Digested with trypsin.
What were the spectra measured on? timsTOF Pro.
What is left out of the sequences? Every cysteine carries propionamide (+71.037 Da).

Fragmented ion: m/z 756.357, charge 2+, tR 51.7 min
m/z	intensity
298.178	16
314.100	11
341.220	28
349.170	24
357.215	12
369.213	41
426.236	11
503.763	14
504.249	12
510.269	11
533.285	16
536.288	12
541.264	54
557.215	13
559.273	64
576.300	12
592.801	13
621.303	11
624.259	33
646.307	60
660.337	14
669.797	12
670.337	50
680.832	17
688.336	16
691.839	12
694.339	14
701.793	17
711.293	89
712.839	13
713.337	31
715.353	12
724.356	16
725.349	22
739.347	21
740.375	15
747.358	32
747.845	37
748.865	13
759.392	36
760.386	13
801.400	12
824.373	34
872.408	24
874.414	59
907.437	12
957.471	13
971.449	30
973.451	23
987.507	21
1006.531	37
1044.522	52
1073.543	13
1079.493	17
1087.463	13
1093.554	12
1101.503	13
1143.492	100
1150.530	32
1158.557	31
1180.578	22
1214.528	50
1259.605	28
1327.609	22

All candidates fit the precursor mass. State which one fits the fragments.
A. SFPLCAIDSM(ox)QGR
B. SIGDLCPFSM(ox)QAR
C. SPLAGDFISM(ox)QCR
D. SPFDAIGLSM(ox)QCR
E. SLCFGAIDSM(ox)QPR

Answer: C
Matches (b and y ions) = 1 for A, 1 for B, 15 for C, 8 for D and 1 for E.

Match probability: 99%
Peak identities: 1143.492 y9 | 711.293 y5 | 541.264 b6 | 1214.528 y10 | 369.213 b4 | 747.845 parent-NH3²⁺ | 824.373 y6 | 624.259 y4 | 1150.530 y10-CH4SO | 747.358 parent-H2O²⁺ | 971.449 y7 | 341.220 a4 | 349.170 y2 | 1327.609 y11 | 1079.493 y9-CH4SO | 298.178 b3 | 688.336 b7 | 724.356 parent-CH4SO²⁺ | 660.337 a7 | 712.839 y12²⁺ | 801.400 b8 | 426.236 b5